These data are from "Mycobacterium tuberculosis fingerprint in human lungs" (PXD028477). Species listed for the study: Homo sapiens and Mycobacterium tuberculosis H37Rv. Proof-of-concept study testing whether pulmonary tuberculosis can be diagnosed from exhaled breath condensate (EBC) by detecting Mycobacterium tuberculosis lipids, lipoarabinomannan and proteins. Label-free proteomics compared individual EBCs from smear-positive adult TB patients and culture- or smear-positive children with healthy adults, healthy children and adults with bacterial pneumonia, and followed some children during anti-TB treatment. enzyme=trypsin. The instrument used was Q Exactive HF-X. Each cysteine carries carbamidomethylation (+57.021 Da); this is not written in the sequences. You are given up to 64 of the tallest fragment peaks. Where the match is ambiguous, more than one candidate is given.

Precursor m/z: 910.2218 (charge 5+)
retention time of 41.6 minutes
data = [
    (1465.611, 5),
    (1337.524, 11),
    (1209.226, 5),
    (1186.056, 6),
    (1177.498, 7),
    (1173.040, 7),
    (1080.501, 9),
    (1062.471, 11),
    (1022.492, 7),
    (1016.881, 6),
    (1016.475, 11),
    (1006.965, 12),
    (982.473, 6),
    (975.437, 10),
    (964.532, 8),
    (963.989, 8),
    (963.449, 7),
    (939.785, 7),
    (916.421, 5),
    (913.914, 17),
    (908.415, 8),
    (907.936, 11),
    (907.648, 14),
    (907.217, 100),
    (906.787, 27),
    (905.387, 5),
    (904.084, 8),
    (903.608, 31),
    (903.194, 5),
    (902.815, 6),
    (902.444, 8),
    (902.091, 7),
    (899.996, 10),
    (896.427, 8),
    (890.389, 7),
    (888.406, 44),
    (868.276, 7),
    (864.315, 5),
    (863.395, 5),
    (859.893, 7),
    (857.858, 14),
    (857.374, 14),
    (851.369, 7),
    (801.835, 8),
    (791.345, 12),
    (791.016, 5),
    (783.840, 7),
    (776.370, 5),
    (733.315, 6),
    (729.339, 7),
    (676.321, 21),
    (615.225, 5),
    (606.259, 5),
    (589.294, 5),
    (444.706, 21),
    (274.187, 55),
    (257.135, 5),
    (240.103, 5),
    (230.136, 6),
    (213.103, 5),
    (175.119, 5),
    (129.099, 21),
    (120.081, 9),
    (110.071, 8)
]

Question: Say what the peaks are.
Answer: y1 = 175.119, y2 = 274.187, y5 = 589.294, y6 = 676.321, y7 = 791.345, y8 = 888.406, y8²⁺ = 444.706, y9 = 975.437, y10 = 1062.471, y11 = 1177.498, y12 = 1337.524, y13 = 1465.611, y13²⁺ = 733.315, y14²⁺ = 783.840, y15²⁺ = 857.374, y16²⁺ = 913.914, y17²⁺ = 963.449, y18²⁺ = 1006.965, y19²⁺ = 1080.501, y21²⁺ = 1173.040, y23³⁺ = 863.395, y27³⁺ = 1022.492, y32³⁺ = 1209.226, b16²⁺ = 916.421, b5-NH3 = 606.259, b7-NH3 = 776.370, b14-NH3²⁺ = 801.835, b15-NH3²⁺ = 851.369, internal PDSAED = 615.225, immonium H = 110.071, immonium F = 120.081

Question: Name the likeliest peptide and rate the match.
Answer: {"QQTQHAVEGDCDIHVLKQDGQFSVLFTKCDSSPDSAEDVR": "99%"}

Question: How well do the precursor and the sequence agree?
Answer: A theoretical m/z of 910.2226 puts the error at -0.9 ppm.

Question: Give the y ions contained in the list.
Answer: y1, y2, y5, y6, y7, y8, y9, y10, y11, y12, y13, y14, y15, y16, y17, y18, y19, y21, y23, y27 and y32.

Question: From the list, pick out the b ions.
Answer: b16.